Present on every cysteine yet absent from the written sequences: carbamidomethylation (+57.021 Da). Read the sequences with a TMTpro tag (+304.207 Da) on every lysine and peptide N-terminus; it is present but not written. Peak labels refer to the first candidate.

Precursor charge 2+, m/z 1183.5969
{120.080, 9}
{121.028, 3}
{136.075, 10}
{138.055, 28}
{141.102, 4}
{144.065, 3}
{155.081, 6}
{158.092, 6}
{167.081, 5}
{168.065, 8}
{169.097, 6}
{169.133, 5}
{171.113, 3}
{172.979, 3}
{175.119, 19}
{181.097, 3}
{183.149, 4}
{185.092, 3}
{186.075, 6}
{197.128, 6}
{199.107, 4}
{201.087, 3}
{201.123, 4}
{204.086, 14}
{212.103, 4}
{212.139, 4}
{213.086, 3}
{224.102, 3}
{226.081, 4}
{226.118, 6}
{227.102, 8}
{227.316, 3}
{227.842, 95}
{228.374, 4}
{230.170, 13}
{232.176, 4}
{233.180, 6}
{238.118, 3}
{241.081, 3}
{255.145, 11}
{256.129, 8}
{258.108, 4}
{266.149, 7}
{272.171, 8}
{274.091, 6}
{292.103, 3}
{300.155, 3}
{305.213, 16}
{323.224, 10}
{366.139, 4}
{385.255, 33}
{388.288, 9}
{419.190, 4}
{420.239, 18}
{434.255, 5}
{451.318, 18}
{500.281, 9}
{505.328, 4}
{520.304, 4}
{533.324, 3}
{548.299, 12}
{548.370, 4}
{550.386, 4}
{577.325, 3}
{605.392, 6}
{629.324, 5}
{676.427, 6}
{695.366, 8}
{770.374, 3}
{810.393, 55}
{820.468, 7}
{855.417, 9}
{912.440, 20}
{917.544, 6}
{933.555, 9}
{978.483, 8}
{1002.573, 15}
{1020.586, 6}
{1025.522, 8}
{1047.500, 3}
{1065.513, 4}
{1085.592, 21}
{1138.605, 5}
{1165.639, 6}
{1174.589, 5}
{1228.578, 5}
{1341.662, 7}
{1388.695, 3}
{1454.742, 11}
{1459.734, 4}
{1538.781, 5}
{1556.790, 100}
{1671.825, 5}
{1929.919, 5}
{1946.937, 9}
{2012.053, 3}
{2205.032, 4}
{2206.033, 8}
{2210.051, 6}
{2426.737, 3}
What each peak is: {"120.08": "imm(F)", "136.08": "imm(Y)", "141.10": "internal PA-CO", "155.08": "internal GP", "158.09": "y1-NH3", "169.10": "internal PA", "171.11": "internal IG", "175.12": "y1", "185.09": "internal DP-CO", "199.11": "internal PE-CO", "213.09": "internal DP", "227.10": "internal PE", "238.12": "internal PAS-H2O", "255.15": "y2-NH3", "256.13": "internal PAS", "272.17": "y2", "305.21": "intact tag", "385.26": "y3", "419.19": "internal PASY", "420.24": "b1", "500.28": "y4", "520.30": "a2", "548.30": "b2", "629.32": "y5", "695.37": "b3", "810.39": "b4", "855.42": "y7", "912.44": "y8", "978.48": "b6", "1025.52": "y9", "1047.50": "b7-H2O", "1065.51": "b7", "1138.61": "y10", "1174.59": "parent-H2O^2", "1228.58": "b8", "1341.66": "b9", "1388.70": "y12", "1454.74": "b10", "1459.73": "y13", "1538.78": "y14-H2O", "1556.79": "y14", "1671.83": "y15", "1929.92": "y17-NH3", "1946.94": "y17"}
Best match: DQFDPASYIIGPEEDLPR, 99%
Elemental formula: C100[13C]7H161N23[15N]2O35; Calculated mass: 2365.1762 Da; Precursor error: +1.3 ppm; Share of listed intensity explained: 53%; Cleavages seen: 16 of 17; Observed mass: 2365.179 Da

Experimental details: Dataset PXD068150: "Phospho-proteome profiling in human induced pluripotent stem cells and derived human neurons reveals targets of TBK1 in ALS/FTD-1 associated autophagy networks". The biological source of the sample is Homo sapiens. Sample conditions: method: TMTpro 18-plex, Orbitrap HCD MS2. Proteins were cut into peptides with trypsin. Fragmentation used: HCD.